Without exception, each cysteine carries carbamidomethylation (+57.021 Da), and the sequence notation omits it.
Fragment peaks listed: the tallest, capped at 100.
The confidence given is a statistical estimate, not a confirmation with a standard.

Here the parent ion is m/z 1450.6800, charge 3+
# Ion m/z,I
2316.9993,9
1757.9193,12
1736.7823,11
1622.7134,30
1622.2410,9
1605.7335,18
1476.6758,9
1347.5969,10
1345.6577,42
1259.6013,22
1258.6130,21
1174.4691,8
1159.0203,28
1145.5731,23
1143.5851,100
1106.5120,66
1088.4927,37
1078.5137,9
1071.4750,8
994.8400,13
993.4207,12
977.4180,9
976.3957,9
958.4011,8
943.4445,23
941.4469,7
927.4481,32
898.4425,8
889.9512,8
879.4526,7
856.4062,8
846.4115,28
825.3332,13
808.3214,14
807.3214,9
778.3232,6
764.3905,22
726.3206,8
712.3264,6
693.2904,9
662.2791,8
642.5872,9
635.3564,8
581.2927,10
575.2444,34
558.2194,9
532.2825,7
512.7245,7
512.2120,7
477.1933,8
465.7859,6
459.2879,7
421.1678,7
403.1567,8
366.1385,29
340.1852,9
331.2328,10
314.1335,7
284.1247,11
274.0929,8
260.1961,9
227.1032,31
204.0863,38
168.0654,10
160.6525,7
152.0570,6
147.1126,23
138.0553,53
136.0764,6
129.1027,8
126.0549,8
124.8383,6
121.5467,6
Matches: {"YSPESFNPALPAPIQQEYPSGPEIMEMSDPTVEEEQALK isolated at M+1": "90%"}
PTMs: none
Elemental formula: C192H290N44O67S2
Calculated mass: 4348.0079 Da
Share of listed intensity explained: 55%
Bond coverage: 16 of 38
Organism: Homo sapiens
Measured neutral mass: 4349.018 Da (M+1 peak)
Interpreted peaks: y1 = 147.1126, y2 = 260.1961, y3 = 331.2328, y4 = 459.2879, y7 = 846.4115, y10 = 1143.5851, y11 = 1258.6130, y12 = 1345.6577, y13 = 1476.6758, y14 = 1605.7335, y15 = 1736.7823, y21 2+ = 1159.0203, y29 2+ = 1622.2410, b4 = 477.1933, b7 = 825.3332, b9 = 993.4207, b10 = 1106.5120, y1-H2O = 129.1027, b6-H2O = 693.2904, b7-H2O = 807.3214, b7-NH3 = 808.3214, b9-NH3 = 976.3957, b10-H2O = 1088.4927, a10 = 1078.5137, internal PE = 227.1032, internal GPE = 284.1247, internal SPE = 314.1335, internal PEI = 340.1852, internal QEY-H2O = 403.1567, internal QEY = 421.1678, internal PESFN = 575.2444, internal PSGPEI = 581.2927, imm(Y) = 136.0764

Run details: Sample species: Homo sapiens. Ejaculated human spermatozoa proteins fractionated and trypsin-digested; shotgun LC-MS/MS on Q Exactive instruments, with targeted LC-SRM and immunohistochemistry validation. Recorded for this sample: material: ejaculated spermatozoa. enzyme=trypsin. Fragmentation method: HCD.